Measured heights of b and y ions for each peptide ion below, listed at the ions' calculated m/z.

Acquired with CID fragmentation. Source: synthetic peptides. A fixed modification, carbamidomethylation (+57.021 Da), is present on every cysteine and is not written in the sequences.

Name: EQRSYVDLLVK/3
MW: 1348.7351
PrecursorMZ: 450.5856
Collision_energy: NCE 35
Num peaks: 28
147.113 1 y_1
180.136 1 y_3²⁺
207.608 1 b_3²⁺
246.181 7 y_2
251.124 1 b_4²⁺
258.108 1 b_2
332.656 1 b_5²⁺
343.726 32 y_6²⁺
359.265 51 y_3
382.190 3 b_6²⁺
414.210 1 b_3
468.774 1 y_8²⁺
472.349 19 y_4
496.246 1 b_8²⁺
501.242 1 b_4
546.824 5 y_9²⁺
552.788 1 b_9²⁺
587.376 100 y_5
602.322 1 b_10²⁺
610.854 1 y_10²⁺
664.305 2 b_5
686.445 52 y_6
763.373 1 b_6
849.508 2 y_7
878.400 1 b_7
936.540 1 y_8
991.484 1 b_8
1104.568 1 b_9

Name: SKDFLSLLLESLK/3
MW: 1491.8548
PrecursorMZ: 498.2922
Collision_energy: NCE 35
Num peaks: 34
147.113 9 y_1
166.084 1 b_3²⁺
174.118 1 y_3²⁺
216.134 7 b_2
260.197 15 y_2
295.181 7 y_5²⁺
296.160 10 b_5²⁺
331.161 4 b_3
339.676 9 b_6²⁺
347.229 29 y_3
351.723 33 y_6²⁺
396.219 19 b_7²⁺
408.265 29 y_7²⁺
451.781 11 y_8²⁺
452.761 78 b_8²⁺
476.271 100 y_4
478.230 5 b_4
508.324 3 y_9²⁺
509.303 11 b_9²⁺
573.824 27 b_10²⁺
589.356 60 y_5
591.314 17 b_5
617.340 50 b_11²⁺
639.371 5 y_11²⁺
673.882 67 b_12²⁺
678.346 13 b_6
702.440 46 y_6
703.419 27 y_12²⁺
791.430 21 b_7
815.524 4 y_7
902.556 3 y_8
904.514 5 b_8
1015.640 1 y_9
1233.672 1 b_11

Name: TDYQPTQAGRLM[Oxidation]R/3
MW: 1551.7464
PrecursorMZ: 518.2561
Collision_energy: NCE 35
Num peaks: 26
175.119 1 y_1
217.082 11 b_2
218.123 1 y_3²⁺
296.173 1 y_4²⁺
322.154 1 y_2
324.684 1 y_5²⁺
360.203 1 y_6²⁺
380.145 9 b_3
424.232 1 y_7²⁺
435.238 1 y_3
474.756 2 y_8²⁺
508.204 18 b_4
523.282 20 y_9²⁺
587.311 36 y_10²⁺
605.257 1 b_5
616.307 1 b_11²⁺
648.361 1 y_5
668.843 100 y_11²⁺
706.304 1 b_6
719.398 1 y_6
726.357 7 y_12²⁺
834.363 1 b_7
847.457 1 y_7
905.400 1 b_8
948.504 1 y_8
962.421 1 b_9

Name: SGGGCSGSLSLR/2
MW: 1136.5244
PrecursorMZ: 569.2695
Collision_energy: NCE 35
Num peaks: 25
175.119 9 y_1
202.082 3 b_3
259.104 6 b_4
288.203 16 y_2
360.206 1 y_7²⁺
375.235 57 y_3
419.134 18 b_5
440.221 12 y_8²⁺
468.732 14 y_9²⁺
488.319 48 y_4
497.243 32 y_10²⁺
506.166 15 b_6
525.753 12 y_11²⁺
563.188 4 b_7
575.351 17 y_5
632.373 85 y_6
650.220 5 b_8
719.405 100 y_7
763.304 11 b_9
850.336 4 b_10
879.435 23 y_8
936.457 14 y_9
963.420 8 b_11
993.478 8 y_10
1050.500 1 y_11

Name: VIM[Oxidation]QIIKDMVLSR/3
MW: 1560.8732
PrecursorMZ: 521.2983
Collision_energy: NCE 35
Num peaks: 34
175.119 3 y_1
188.121 2 y_3²⁺
213.160 7 b_2
237.655 1 y_4²⁺
262.151 11 y_2
303.176 1 y_5²⁺
360.195 4 b_3
375.235 44 y_3
421.762 3 b_7²⁺
424.737 9 y_7²⁺
474.303 37 y_4
479.276 21 b_8²⁺
481.279 11 y_8²⁺
488.254 9 b_4
537.821 4 y_9²⁺
544.796 11 b_9²⁺
594.330 19 b_10²⁺
601.338 16 b_5
601.850 16 y_10²⁺
605.344 5 y_5
650.872 6 b_11²⁺
675.368 100 y_11²⁺
694.388 4 b_12²⁺
714.422 11 b_6
720.371 9 y_6
731.910 14 y_12²⁺
842.517 2 b_7
848.466 1 y_7
957.544 7 b_8
961.550 1 y_8
1074.634 1 y_9
1088.584 6 b_9
1187.653 1 b_10
1202.693 1 y_10